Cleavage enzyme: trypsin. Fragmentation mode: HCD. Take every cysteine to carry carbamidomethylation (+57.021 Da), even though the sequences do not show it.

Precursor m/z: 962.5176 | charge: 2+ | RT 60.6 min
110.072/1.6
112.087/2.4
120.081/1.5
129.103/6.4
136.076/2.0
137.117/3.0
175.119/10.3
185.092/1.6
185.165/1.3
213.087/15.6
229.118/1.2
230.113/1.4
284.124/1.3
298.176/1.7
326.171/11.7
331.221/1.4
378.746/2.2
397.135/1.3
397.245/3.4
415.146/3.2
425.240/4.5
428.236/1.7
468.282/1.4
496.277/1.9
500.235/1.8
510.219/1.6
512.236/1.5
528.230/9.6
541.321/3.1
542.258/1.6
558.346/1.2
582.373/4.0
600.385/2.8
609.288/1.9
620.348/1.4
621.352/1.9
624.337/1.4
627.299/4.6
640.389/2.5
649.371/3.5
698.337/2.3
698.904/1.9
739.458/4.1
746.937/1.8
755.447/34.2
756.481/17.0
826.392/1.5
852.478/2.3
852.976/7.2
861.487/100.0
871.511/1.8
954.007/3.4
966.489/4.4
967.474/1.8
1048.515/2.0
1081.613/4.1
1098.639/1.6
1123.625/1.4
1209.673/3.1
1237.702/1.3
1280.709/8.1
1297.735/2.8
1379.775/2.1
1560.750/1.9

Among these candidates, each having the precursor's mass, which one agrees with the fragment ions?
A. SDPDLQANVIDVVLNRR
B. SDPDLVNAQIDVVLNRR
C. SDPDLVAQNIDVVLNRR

Option C, SDPDLVAQNIDVVLNRR.

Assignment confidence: 0.99
Interpreted peaks: y15^2 (861.487), y13^2 (755.447), y6 (756.481), int. DP (213.087), int. PDL (326.171), y1 (175.119), b5 (528.230), y11-NH3 (1280.709), y15-NH3^2 (852.976), b6 (627.299), int. PDLV (425.240), y9-NH3 (1081.613), y6-NH3 (739.458), y11^2 (649.371), precursor-NH3^2 (954.007), b4 (415.146), y4-NH3 (541.321), y10-NH3 (1209.673), y11 (1297.735), y5-NH3 (640.389), immonium R-NH3 (112.087), b7 (698.337), y15-H2O^2 (852.478), y12-NH3 (1379.775), y12^2 (698.904), b6-H2O (609.288), int. PDLVA (496.277), y7 (871.511), y13-NH3^2 (746.937), a5 (500.235), y3-NH3 (428.236), int. DP-CO (185.092), y9 (1098.639), b5-H2O (510.219), b8 (826.392), y2 (331.221), int. PDLVAQ (624.337), b4-H2O (397.135), int. DL (229.118), y4 (558.346)